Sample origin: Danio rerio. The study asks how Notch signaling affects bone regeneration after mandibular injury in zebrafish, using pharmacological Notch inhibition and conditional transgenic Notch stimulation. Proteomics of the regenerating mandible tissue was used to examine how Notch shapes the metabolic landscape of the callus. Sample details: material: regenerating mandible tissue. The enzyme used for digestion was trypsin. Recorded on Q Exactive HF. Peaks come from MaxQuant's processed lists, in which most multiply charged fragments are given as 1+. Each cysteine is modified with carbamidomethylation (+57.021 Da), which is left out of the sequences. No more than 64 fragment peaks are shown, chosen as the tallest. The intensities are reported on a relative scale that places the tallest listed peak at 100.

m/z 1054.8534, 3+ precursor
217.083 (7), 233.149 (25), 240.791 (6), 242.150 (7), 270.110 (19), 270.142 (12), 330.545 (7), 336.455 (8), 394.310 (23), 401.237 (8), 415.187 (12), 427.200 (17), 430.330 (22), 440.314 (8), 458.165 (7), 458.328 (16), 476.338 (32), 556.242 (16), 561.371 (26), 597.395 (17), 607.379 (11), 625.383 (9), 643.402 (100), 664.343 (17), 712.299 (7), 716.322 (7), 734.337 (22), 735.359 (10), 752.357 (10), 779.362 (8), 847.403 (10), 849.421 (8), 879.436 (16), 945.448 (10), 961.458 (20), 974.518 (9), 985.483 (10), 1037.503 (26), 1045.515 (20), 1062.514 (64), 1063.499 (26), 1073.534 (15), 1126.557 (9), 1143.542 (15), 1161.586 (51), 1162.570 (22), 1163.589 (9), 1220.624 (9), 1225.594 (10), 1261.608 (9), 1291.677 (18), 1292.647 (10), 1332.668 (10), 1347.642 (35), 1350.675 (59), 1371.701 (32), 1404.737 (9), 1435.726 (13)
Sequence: ISPGDPSFIAFINNNDLWVTNIETAEER [0.90]
Calculated mass: 3161.5306 Da
Precursor mass error: +2.5 ppm
Matched intensity: 26%
Cleavages seen: 7 of 27
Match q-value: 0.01
Protein: Dipeptidyl peptidase 9 (dpp9, A0A2R8QP51)
Position in protein: 217-244
Species: Danio rerio
Measured neutral mass: 3161.538 Da
Order not shown by the fragments: I1-A10, F11-L17, E23-R28
Identified fragments:
mz,ion
1062.51,y9
1161.59,y10
1347.64,y11
734.34,y6
961.46,y8
270.11,internal PGD
1143.54,y10-H2O
415.19,y3-H2O
847.40,y7
985.48,b10
716.32,y6-H2O
458.17,internal NNND